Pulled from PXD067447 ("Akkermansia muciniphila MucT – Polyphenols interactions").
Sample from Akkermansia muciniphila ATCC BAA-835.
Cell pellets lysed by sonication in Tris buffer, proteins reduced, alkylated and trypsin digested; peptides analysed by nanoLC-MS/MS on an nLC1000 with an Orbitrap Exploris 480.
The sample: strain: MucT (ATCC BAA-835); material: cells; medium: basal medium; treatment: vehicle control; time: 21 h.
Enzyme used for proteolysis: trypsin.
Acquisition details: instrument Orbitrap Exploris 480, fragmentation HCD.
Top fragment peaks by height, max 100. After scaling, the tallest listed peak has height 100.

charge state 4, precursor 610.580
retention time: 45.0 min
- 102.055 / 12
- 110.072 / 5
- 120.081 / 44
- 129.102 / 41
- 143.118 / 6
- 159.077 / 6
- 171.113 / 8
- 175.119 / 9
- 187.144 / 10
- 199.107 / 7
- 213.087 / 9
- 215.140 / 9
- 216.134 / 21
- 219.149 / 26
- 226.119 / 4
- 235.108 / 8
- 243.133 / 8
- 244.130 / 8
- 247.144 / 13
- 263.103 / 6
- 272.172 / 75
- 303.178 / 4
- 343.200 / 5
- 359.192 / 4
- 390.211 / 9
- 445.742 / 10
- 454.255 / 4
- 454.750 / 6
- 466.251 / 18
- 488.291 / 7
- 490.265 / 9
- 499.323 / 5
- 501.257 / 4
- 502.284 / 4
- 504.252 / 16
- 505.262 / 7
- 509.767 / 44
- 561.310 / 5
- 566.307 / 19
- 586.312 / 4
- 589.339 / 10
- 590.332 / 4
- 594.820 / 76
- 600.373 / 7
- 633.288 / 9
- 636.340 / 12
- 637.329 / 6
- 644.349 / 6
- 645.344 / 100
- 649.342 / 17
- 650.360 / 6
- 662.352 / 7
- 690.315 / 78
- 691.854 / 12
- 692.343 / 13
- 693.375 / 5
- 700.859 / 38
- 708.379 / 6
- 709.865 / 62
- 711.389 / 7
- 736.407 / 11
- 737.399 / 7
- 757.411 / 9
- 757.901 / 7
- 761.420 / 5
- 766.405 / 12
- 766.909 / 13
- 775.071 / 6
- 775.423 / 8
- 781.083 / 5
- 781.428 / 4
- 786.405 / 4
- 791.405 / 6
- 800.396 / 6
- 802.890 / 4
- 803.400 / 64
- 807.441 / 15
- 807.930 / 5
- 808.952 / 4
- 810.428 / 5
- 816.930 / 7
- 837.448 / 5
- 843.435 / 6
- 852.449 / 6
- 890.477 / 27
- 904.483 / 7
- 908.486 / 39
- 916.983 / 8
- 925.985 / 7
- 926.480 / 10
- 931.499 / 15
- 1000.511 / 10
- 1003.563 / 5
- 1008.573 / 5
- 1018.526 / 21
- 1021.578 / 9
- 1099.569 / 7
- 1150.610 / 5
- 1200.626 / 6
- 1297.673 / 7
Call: VFDKVFATLETGLSKLGENSGAR
Est. probability: 99%
PTMs: none
Elemental formula: C108H175N29O35
Bonds covered: 20 of 22
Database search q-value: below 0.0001
Protein match: site-specific DNA-methyltransferase (adenine-specific) (Amuc_1915, B2UNL2)
Residues: 118-140
Order not fixed by the main ion series: V1-F2, G21-A22
Peak assignments:
175.119 → y1 +R
303.178 → y3 +GA
390.211 → y4 +S
504.252 → y5 +N
633.288 → y6 +E
690.315 → y7 +G
803.400 → y8 +L
931.499 → y9 +K
466.251 → y9 2+
1018.526 → y10 +S
509.767 → y10 2+
566.307 → y11 2+ +L
594.820 → y12 2+ +G
645.344 → y13 2+ +T
709.865 → y14 2+ +E
766.405 → y15 2+ +L
816.930 → y16 2+ +T
852.449 → y17 2+ +A
925.985 → y18 2+ +F
693.375 → y20 3+ +KV
247.144 → b2 +VF
490.265 → b4 +DK
589.339 → b5 +V
736.407 → b6 +F
807.441 → b7 +A
908.486 → b8 +T
454.750 → b8 2+
1021.578 → b9 +L
1150.610 → b10 +E
711.389 → b13 2+ +TGL
1000.511 → y10-H2O
501.257 → y10-NH3 2+
586.312 → y12-NH3 2+
636.340 → y13-H2O 2+
700.859 → y14-H2O 2+
807.930 → y16-H2O 2+
916.983 → y18-H2O 2+
890.477 → b8-H2O
445.742 → b8-H2O 2+
1003.563 → b9-H2O
502.284 → b9-H2O 2+
219.149 → a2
143.118 → GL-CO internal
159.077 → TG internal
171.113 → GL internal
187.144 → TL-CO internal
215.140 → TL internal
216.134 → SK internal
235.108 → FD-CO internal
243.133 → LE internal
244.130 → DK internal
263.103 → FD internal
343.200 → DKV internal
359.192 → TGLS internal
102.055 → imm. E
120.081 → imm. F
766.909 → y15 2+ isotope
926.480 → y18 2+ isotope